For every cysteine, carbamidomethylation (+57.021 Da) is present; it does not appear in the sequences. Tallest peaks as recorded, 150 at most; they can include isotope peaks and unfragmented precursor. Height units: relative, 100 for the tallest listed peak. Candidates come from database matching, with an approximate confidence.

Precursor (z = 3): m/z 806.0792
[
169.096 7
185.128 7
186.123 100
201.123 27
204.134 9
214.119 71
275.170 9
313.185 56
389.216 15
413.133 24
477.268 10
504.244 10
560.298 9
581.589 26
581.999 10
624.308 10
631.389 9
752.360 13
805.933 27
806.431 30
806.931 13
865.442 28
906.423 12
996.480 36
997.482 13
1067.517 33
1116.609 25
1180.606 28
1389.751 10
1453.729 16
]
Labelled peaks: 186.123 is a2, 214.119 is b2, 313.185 is b3, 996.480 is y9, 1067.517 is y10, 1180.606 is y11, 865.442 is y8, 1116.609 is y11-CH4SO, 1453.729 is y14, 752.360 is y7, 997.482 is y9 M+1, 504.244 is internal PYGVS, 624.308 is y6, 477.268 is y5, 275.170 is y3, 204.134 is y2, 185.128 is internal LA
Peptide call: NVVFSPYGVSSVLAMLQM(ox)TTAGK
Certainty: secure
Molecular formula: C107H174N26O33S2
Calculated mass: 2415.2178 Da
Bonds covered: 12 of 22
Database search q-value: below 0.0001
Source protein: Plasminogen activator inhibitor 1 (Serpine1, P22777)
Position in protein: 54-76
Taxon: Mus musculus
Precursor neutral mass: 2415.216 Da
Stretches of unproven order: N1-V2, F4-V9, S10-V12, G22-K23

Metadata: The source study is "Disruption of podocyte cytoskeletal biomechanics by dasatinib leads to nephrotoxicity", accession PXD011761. Sampled organism(s): Mus musculus. Conditions of this sample: strain: conditionally immortalized mouse podocyte line; material: differentiated podocytes (cultured cells); treatment: dasatinib; dose: 2 µM; time: 1 h treatment; extract: phosphotyrosine immunoprecipitation, in-gel trypsin digest. Proteins were digested with trypsin. Spectrometer: Q Exactive.